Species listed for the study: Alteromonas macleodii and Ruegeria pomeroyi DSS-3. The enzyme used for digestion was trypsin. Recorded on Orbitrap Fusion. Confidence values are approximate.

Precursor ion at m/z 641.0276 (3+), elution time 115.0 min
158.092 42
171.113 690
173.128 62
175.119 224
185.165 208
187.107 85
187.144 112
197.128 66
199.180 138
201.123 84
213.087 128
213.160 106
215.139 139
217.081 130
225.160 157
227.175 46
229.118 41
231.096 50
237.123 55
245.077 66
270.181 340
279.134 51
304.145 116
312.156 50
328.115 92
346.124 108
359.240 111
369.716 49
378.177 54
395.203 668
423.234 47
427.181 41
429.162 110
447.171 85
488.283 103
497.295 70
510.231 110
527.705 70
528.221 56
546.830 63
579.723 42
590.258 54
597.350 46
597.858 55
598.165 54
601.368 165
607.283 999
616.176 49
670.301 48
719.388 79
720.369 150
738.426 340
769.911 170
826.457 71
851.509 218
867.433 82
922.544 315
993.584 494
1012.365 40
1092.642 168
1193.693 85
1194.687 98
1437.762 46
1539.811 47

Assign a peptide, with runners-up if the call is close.
1) VAVLTDETVAALHLEALR (confidence 0.99)

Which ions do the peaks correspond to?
[(158.092, "y1-NH3"), (171.113, "b2"), (173.128, "int. TV-CO"), (175.119, "y1"), (185.165, "int. VL-CO"), (187.144, "int. LT-CO"), (197.128, "int. LT-H2O"), (201.123, "int. TV"), (213.087, "int. ET-H2O"), (213.160, "int. VL"), (215.139, "int. LT"), (217.081, "int. TD"), (231.096, "int. ET"), (245.077, "int. DE"), (270.181, "b3"), (328.115, "int. TDE-H2O"), (346.124, "int. TDE"), (359.240, "y3"), (369.716, "y6(2+)"), (447.171, "int. TDET"), (488.283, "y4"), (497.295, "y9(2+)"), (546.830, "y10(2+)"), (597.350, "y11(2+)"), (597.858, "y11(2+) M+1"), (601.368, "y5"), (719.388, "y13(2+)"), (738.426, "y6"), (769.911, "y14(2+)"), (826.457, "y15(2+)"), (851.509, "y7"), (922.544, "y8"), (993.584, "y9"), (1092.642, "y10"), (1193.693, "y11"), (1194.687, "y11 M+1"), (1437.762, "y13")]